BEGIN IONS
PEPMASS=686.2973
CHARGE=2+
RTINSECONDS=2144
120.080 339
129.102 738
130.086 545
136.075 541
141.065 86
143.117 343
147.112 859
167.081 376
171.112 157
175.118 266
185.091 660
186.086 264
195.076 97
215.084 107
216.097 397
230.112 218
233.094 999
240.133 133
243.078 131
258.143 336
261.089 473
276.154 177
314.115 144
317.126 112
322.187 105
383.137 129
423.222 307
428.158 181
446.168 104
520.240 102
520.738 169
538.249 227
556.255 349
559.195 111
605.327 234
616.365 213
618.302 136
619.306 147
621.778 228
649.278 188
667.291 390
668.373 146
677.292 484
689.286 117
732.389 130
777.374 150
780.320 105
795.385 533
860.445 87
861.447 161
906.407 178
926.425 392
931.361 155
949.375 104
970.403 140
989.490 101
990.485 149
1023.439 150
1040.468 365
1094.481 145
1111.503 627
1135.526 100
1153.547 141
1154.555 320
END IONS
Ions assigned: {"y1": 147.112, "y2": 276.154, "y3": 423.222, "y4": 538.249, "y5": 667.291, "y6": 795.385, "y7": 926.425, "y8": 1040.468, "y8 2+": 520.738, "y9": 1111.503, "y9 2+": 556.255, "y10 2+": 621.778, "b2": 261.089, "b4": 446.168, "b8": 949.375, "y1-H2O": 129.102, "y1-NH3": 130.086, "y2-H2O": 258.143, "y4-H2O": 520.240, "y5-H2O": 649.278, "y6-H2O": 777.374, "y8-NH3": 1023.439, "y9-NH3": 1094.481, "b2-H2O": 243.078, "b3-H2O": 314.115, "b4-H2O": 428.158, "b5-H2O": 559.195, "b8-H2O": 931.361, "a2": 233.094, "precursor-H2O 2+": 677.292, "int. AN": 186.086, "int. MAN": 317.126, "imm F": 120.080}
Leading candidate: EMANMKEDFEK [confident]
Modifications: none | Elemental formula: C57H90N14O21S2 | Mass error: -3.3 ppm | Backbone bonds with an ion: 10 of 10 | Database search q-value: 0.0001 | From protein: Myosin-4 (Myh4, Q5SX39) | Location: 852-862 | Residues whose order the peaks leave open: none

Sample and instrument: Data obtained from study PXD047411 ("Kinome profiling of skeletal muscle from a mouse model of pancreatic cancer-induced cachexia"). The sample analysed here came from Mus musculus. Sample details: strain: C57BL/6J; material: quadriceps muscle; extract: multiplexed kinase inhibitor bead enrichment. Proteins were proteolysed with trypsin. Instrument: Q Exactive HF (fragmentation by HCD).